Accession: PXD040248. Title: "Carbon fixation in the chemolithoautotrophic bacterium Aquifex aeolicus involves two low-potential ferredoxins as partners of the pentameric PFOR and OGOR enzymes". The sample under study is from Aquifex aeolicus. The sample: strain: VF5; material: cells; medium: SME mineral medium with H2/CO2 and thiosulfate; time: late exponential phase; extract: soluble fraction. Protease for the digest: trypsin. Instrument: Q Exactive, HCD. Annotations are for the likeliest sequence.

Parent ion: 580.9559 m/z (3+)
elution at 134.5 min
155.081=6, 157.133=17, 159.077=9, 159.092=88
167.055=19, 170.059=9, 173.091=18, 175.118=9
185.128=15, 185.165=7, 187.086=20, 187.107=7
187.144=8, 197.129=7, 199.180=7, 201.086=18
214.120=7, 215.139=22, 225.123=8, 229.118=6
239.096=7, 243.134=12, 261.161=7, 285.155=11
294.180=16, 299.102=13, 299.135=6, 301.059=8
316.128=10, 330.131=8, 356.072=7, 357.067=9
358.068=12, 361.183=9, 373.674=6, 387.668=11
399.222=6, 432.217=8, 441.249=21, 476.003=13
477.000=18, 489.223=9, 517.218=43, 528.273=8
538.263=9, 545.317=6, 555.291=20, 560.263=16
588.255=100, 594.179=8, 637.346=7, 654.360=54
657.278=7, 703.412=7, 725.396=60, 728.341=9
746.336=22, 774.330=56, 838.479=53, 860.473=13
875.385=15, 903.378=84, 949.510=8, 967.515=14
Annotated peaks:
* 294.180 = y2
* 441.249 = y3
* 555.291 = y4
* 654.360 = y5
* 725.396 = y6
* 838.479 = y7
* 967.515 = y8
* 517.218 = b4
* 588.255 = b5
* 774.330 = b6
* 387.668 = b6++
* 903.378 = b7
* 538.263 = y4-NH3
* 949.510 = y8-H2O
* 489.223 = a4
* 560.263 = a5
* 746.336 = a6
* 875.385 = a7
* 157.133 = int. LA-CO
* 173.091 = int. EA-CO
* 185.128 = int. LA
* 201.086 = int. EA
* 214.120 = int. VN
* 215.139 = int. EL-CO
* 225.123 = int. EL-H2O
* 243.134 = int. EL
* 285.155 = int. AVN
* 316.128 = int. WE
* 361.183 = int. VNF
* 159.092 = immonium W
Possible sequences:
- RAC(+57.02)EAWELAVNFFK, probability 99%
Mods: carbamidomethylation on C3 | Formula: C80H117N21O21S | Precursor mass error: +0.3 ppm | Intensity explained: 73% | From protein: Putative carboxymethylenebutenolidase (aq_1997, O67802) | Species: Aquifex aeolicus | Measured neutral mass: 1739.846 Da | Stretches of unproven order: R1-E4, F13-K14